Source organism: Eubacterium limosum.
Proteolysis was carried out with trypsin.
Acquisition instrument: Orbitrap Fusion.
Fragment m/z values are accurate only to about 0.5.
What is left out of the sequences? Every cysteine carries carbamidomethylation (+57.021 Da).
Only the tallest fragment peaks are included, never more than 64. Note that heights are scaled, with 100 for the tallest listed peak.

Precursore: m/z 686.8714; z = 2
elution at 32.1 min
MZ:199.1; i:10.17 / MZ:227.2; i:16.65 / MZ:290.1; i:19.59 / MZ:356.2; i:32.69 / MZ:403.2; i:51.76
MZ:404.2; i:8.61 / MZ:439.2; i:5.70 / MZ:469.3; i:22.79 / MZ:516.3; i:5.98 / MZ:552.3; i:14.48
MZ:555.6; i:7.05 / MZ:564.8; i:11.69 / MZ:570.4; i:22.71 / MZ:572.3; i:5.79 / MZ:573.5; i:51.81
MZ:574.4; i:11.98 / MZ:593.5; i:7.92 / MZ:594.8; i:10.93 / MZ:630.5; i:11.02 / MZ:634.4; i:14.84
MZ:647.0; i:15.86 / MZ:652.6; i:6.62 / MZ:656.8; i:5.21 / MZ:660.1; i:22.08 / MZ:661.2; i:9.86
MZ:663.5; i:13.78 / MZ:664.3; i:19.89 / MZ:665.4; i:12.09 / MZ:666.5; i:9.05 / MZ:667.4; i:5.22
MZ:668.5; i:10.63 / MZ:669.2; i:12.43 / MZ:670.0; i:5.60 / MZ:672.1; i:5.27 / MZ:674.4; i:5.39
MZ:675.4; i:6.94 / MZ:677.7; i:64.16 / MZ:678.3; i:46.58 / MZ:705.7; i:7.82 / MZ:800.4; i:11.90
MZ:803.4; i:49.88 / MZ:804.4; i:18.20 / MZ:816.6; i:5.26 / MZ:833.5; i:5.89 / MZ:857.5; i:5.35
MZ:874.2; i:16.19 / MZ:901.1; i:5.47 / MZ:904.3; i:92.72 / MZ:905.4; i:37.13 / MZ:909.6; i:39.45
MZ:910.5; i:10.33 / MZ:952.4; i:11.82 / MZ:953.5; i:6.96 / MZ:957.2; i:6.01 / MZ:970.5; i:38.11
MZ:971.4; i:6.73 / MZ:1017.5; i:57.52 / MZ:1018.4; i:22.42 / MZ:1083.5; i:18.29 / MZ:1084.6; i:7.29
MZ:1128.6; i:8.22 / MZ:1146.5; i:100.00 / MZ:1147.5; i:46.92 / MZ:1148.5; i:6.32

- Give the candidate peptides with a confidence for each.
  IIELTDDGIIDR 0.99

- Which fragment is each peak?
  290.1 is y2 | 403.2 is y3 | 516.3 is y4 | 803.4 is y7 | 904.3 is y8 | 1017.5 is y9 | 1146.5 is y10 | 630.5 is y11^2+ | 227.2 is b2 | 356.2 is b3 | 469.3 is b4 | 570.4 is b5 | 800.4 is b7 | 857.5 is b8 | 970.5 is b9 | 1083.5 is b10 | 1128.6 is y10-H2O | 564.8 is y10-H2O^2+ | 552.3 is b5-H2O | 199.1 is a2 | 573.5 is y5 or y10^2+ | 677.7 is prec-H2O^2+ | 404.2 is y3 isotope | 804.4 is y7 isotope | 905.4 is y8 isotope | 971.4 is b9 isotope | 1018.4 is y9 isotope | 1084.6 is b10 isotope | 1147.5 is y10 isotope

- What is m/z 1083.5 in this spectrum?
  The ion b10 accounts for m/z 1083.5: the first 10 residues (IIELTDDGII), charge 1+.

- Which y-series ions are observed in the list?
  y2, y3, y4, y7, y8, y9, y10 and y11.

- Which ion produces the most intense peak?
  Peak m/z 1146.5 -> y10: the last 10 residues (ELTDDGIIDR), charge 1+.